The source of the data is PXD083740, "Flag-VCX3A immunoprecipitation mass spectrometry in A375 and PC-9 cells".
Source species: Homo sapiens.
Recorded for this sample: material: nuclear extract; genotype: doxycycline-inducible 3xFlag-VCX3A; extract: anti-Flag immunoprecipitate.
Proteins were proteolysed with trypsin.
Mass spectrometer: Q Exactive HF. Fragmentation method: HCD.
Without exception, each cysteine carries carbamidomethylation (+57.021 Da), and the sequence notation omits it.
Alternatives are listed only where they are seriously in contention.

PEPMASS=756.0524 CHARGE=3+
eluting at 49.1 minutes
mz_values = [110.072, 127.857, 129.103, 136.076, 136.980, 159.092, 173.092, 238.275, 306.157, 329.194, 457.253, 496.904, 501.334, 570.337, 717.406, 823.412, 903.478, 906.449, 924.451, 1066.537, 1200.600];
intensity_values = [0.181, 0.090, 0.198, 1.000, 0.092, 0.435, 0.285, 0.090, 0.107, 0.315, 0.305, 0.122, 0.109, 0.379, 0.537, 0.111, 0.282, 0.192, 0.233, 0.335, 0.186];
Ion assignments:
110.072,immonium H
136.076,immonium Y
159.092,immonium W
173.092,y2
329.194,y3
457.253,y4
570.337,y5
717.406,y6
823.412,b8
903.478,y7
906.449,b9-H2O
924.451,b9
1200.600,b11
Putative IDs:
1. SLLHSNGNTYLYWFLQRPG - very strong, 99%
Mods: none
Formula: C106H152N28O28
Monoisotopic mass: 2265.1331 Da
Precursor mass error: +1.0 ppm
Explained intensity: 80%
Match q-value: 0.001
Cleavage: one end was not made by the enzyme